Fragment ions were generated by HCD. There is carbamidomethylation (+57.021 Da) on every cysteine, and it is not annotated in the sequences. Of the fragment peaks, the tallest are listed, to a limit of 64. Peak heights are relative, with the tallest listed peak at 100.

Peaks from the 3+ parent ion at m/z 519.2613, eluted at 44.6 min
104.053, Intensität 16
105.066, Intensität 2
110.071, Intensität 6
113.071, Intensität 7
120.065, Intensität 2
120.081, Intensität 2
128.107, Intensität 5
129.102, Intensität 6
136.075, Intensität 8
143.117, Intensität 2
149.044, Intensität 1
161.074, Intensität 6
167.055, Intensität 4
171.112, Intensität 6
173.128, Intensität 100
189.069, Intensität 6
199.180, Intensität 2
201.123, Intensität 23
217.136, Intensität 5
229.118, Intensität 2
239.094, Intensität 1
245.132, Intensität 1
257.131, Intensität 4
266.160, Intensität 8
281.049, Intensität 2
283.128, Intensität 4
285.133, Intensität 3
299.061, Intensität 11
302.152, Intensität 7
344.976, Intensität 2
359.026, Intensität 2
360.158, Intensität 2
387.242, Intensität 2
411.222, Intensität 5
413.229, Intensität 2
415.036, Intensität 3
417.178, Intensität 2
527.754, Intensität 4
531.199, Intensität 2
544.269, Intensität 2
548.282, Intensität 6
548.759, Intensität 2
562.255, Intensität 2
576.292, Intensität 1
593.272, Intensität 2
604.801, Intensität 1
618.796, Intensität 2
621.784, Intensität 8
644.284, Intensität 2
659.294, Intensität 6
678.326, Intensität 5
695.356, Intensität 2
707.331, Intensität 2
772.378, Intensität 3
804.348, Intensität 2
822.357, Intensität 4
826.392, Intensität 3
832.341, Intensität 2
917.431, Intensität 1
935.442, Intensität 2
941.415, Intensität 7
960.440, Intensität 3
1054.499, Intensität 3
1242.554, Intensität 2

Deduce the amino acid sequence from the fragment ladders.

The precursor is at m/z 519.2613, its charge is 3+, and its neutral mass is 1554.762 Da.

Reading from the C-terminal end, the y series starts at water plus a proton (19.018):
y1 120.065: +101.047 = T
y2 283.128: +163.063 = Y
y3 411.222: +128.094 = K
y4 548.282: +137.060 = H
y5 695.356: +147.074 = F
y6 826.392: +131.036 = M
y7 941.415: +115.023 = D
y8 1054.499: +113.084 = L/I
y10 1242.554: +188.055 = a gap, perhaps G + M
Last y ion to whole peptide (MH+): 313.22 = a gap, not read here

Combined: (313.22 Da)(188.055 Da)LDMFHKYT. These steps give only the mass of each gap. Mass does not tell L from I, so L stands for either.

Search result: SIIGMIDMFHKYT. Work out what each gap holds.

SII accounts for the 313.22 gap (calc. 313.200).
GM accounts for the 188.055 gap (calc. 188.062).
Total: 1554.757 Da calculated, 1554.762 Da from the precursor.

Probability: 99%
Assigned peaks:
| m/z | ion |
|---|---|
| 120.065 | y1 |
| 283.128 | y2 |
| 411.222 | y3 |
| 548.282 | y4 |
| 695.356 | y5 |
| 826.392 | y6 |
| 941.415 | y7 |
| 1054.499 | y8 |
| 527.754 | y8²⁺ |
| 593.272 | y9²⁺ |
| 1242.554 | y10 |
| 621.784 | y10²⁺ |
| 678.326 | y11²⁺ |
| 201.123 | b2 |
| 173.128 | a2 |
| 143.117 | internal IG-CO |
| 161.074 | internal GM-CO |
| 171.112 | internal IG |
| 189.069 | internal GM |
| 217.136 | internal MI-CO |
| 229.118 | internal ID |
| 245.132 | internal MI |
| 266.160 | internal HK |
| 285.133 | internal FH |
| 302.152 | internal IGM |
| 360.158 | internal MID |
| 413.229 | internal FHK |
| 417.178 | internal GMID |
| 531.199 | internal DMFH |
| 544.269 | internal MFHK |
| 576.292 | internal FHKY |
| 104.053 | imm M |
| 110.071 | imm H |
| 120.081 | imm F |
| 136.075 | imm Y |